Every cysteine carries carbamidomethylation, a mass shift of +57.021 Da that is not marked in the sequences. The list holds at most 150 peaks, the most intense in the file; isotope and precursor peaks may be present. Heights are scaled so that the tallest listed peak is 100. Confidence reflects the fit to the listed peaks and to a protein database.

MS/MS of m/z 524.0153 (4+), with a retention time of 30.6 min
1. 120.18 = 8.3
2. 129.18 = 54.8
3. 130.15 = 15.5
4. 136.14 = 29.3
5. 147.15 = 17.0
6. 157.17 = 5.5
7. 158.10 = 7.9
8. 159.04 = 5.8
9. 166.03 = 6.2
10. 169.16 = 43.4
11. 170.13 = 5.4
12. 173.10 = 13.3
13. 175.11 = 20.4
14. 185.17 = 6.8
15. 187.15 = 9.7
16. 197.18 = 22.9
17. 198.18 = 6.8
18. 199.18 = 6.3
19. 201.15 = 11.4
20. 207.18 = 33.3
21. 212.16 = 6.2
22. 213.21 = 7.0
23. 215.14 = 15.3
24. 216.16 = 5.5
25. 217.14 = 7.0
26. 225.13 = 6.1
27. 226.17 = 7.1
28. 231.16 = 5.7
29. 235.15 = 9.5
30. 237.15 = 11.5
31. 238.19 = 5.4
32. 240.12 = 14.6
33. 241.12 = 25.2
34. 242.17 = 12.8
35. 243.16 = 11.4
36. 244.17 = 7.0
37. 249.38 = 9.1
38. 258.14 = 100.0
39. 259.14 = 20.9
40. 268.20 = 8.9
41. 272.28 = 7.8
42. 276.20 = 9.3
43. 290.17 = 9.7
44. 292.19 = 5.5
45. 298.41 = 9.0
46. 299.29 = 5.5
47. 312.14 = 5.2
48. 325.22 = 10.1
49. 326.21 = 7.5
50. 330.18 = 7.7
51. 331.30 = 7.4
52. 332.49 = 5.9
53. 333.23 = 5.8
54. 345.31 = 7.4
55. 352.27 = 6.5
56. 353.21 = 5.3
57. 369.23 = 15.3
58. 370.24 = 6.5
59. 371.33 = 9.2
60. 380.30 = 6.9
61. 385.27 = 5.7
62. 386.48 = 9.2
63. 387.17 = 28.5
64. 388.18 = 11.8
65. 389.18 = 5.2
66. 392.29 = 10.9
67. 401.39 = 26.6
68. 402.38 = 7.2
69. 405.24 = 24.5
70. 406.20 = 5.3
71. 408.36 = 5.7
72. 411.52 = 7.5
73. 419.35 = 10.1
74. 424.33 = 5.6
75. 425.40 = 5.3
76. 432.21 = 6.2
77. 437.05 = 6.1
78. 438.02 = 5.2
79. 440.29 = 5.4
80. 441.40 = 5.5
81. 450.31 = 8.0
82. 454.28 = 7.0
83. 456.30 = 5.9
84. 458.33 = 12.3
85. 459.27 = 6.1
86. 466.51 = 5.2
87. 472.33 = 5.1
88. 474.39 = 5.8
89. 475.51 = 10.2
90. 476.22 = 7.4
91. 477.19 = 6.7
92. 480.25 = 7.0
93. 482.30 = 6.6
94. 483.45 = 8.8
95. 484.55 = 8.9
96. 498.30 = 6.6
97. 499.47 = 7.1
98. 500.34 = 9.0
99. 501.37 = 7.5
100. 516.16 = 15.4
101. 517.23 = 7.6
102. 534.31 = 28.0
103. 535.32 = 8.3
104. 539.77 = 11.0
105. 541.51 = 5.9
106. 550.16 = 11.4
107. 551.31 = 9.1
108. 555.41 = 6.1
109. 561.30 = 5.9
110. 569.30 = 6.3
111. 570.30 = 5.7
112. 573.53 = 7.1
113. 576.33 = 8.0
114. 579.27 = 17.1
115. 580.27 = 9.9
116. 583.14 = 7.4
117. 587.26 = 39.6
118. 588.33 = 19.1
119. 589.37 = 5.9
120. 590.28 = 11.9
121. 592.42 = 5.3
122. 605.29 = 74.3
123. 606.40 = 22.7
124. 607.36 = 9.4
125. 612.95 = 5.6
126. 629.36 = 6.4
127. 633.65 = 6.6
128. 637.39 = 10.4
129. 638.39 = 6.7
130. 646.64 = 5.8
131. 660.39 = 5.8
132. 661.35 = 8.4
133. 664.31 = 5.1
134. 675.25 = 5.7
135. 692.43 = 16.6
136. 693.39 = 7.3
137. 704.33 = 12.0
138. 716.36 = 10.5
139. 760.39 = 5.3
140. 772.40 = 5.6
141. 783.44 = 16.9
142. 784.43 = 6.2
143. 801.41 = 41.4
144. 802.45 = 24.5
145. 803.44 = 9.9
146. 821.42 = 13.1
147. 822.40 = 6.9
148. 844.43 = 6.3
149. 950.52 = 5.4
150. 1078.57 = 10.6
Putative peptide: AYKSELEEQLTPVAEETR
Certainty: 99%
PTMs: none; Molecular formula: C90H145N23O34; Precursor error: -0.2 ppm; Share of listed intensity explained: 38%; Bond coverage: 13 of 17; Taxon: Homo sapiens; Observed mass: 2092.032 Da; Order taken from the database: A1-Y2, K3-S4, L6-E7, L10-T11
What each peak is: 258.14 [y2-H2O] | 605.29 [y5] | 801.41 [y7] | 587.26 [b10-H2O++ or y5-H2O] | 207.18 [a2] | 136.14 [imm Y] | 387.17 [y3-H2O] | 534.31 [y4] | 401.39 [y7++] | 405.24 [y3] | 802.45 [y7 iso1] | 606.40 [y5 iso1] | 175.11 [y1] | 579.27 [b5] | 783.44 [y7-H2O] | 692.43 [b6 or y12-H2O++] | 821.42 [b7] | 704.33 [y6] | 539.77 [b9++] | 1078.57 [b9] | 290.17 [b5++] | 235.15 [b2] | 276.20 [y2] | 535.32 [y4 iso1] | 450.31 [b4] | 158.10 [y1-NH3] | 432.21 [b4-H2O] | 561.30 [b5-H2O] | 950.52 [b8] | 406.20 [y3 iso1]

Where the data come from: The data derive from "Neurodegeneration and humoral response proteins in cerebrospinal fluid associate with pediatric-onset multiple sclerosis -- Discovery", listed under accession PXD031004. Sample organism: Homo sapiens. The sample: material: cerebrospinal fluid; time: first demyelinating attack. Peptides were produced with trypsin as the protease. The mass spectrometer used for acquisition was Orbitrap Fusion. Low-resolution MS/MS; allow 0.5 m/z on fragment masses.